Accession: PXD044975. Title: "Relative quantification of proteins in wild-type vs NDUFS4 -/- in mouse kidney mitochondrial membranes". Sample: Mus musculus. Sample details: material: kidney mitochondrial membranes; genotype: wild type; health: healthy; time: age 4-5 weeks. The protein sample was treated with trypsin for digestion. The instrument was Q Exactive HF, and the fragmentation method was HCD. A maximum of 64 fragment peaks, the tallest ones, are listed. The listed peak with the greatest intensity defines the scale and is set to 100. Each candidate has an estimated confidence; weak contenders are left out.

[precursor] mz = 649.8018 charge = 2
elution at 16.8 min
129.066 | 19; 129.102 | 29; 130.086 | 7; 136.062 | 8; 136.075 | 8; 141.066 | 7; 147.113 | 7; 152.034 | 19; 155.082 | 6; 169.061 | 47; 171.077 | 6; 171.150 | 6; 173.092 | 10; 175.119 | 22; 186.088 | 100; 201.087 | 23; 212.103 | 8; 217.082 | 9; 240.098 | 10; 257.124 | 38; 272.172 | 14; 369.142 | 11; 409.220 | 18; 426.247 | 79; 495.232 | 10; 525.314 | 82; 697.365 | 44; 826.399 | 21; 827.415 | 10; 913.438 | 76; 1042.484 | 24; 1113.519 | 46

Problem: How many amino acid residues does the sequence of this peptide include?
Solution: 13 residues in total.

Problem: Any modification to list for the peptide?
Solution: Negative.

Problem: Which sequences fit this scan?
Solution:
  GQAESEGDVPGPR: 99%

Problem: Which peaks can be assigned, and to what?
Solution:
| m/z | ion |
|---|---|
| 175.119 | y1 |
| 272.172 | y2 |
| 426.247 | y4 |
| 525.314 | y5 |
| 697.365 | y7 |
| 826.399 | y8 |
| 913.438 | y9 |
| 1042.484 | y10 |
| 1113.519 | y11 |
| 186.088 | b2 |
| 257.124 | b3 |
| 409.220 | y4-NH3 |
| 169.061 | b2-NH3 |
| 240.098 | b3-NH3 |
| 369.142 | b4-NH3 |
| 155.082 | internal PG |
| 173.092 | internal AE-CO |
| 201.087 | internal AE |
| 217.082 | internal ES |

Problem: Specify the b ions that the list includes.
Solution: b2 and b3.